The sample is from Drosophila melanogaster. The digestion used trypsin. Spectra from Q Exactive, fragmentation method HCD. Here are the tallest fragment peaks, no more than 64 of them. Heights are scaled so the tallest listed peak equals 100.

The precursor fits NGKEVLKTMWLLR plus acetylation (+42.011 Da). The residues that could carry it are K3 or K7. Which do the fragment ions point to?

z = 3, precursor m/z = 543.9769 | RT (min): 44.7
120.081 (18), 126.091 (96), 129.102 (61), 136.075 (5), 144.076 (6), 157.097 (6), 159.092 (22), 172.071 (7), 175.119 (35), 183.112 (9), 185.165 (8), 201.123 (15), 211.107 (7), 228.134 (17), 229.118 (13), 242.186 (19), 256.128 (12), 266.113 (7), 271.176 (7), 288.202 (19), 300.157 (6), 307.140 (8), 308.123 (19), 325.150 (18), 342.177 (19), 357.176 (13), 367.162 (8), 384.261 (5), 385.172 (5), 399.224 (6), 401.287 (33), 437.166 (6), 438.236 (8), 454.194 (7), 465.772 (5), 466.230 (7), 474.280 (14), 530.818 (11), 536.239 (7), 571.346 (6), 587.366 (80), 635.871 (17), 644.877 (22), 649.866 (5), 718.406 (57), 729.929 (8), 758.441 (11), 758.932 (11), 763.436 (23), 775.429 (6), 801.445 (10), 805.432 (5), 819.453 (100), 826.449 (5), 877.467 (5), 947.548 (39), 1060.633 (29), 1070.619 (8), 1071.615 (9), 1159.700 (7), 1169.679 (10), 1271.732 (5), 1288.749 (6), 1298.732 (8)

Fits K3, not K7: y_10(2+) at 644.877, y_7 at 947.548 and y_8 at 1060.633. It is on K3, making the peptide NGK(+42.01)EVLKTMWLLR.

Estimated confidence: probable
Identified fragments:
y_6: 819.453
immonium K(ac)-17: 126.091
y_4: 587.366
y_5: 718.406
y_7: 947.548
y_1: 175.119
y_3: 401.287
y_8: 1060.633
immonium W: 159.092
y_10(2+): 644.877
y_2: 288.202
b_3: 342.177
internal LK: 242.186
b_3-17: 325.150
internal GK(+42.01): 228.134
y_10-18(2+): 635.871
internal EV-28: 201.123
y_7(2+): 474.280
internal EV: 229.118
internal GK(+42.01)E: 357.176
y_8(2+): 530.818
y_12(2+): 758.441
y_6-18: 801.445
y_11(2+): 729.929
y_2-17: 271.176
b_2: 172.071
b_4-17: 454.194
internal EV-18: 211.107
y_9: 1159.700
internal K(+42.01)E: 300.157
y_9-18(2+): 571.346
internal K(+42.01)EV: 399.224
a_2: 144.076
y_10: 1288.749
y_3-17: 384.261